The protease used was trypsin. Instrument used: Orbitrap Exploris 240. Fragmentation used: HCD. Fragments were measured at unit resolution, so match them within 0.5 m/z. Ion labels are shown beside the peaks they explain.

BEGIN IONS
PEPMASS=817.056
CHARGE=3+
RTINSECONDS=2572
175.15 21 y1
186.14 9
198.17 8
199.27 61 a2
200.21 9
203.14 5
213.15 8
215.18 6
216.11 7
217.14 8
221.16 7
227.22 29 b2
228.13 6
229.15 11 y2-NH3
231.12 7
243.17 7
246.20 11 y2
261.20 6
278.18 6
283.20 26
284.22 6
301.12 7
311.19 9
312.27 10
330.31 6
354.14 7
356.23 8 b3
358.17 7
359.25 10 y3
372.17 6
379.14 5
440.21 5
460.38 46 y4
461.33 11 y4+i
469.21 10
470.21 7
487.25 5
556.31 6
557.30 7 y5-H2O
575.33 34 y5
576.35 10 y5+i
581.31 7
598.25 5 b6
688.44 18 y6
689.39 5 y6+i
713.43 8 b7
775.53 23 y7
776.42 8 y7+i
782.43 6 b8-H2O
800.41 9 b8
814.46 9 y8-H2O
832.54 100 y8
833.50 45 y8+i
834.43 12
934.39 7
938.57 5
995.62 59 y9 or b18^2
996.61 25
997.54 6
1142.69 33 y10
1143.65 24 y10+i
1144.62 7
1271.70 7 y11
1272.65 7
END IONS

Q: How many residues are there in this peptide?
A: The peptide has 22 residues.

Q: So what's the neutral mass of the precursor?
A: 2448.146 Da = 3 × (m/z − 1.00728).

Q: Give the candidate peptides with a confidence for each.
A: IIEGNADSYNTEFYGSIDTLAR
Confidence: 0.99

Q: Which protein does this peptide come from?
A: Hexamerin 70a (Hex70a, A0A8U0WQF3), residues 365 to 386.

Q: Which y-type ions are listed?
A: y1, y2, y3, y4, y5, y6, y7, y8, y10 and y11.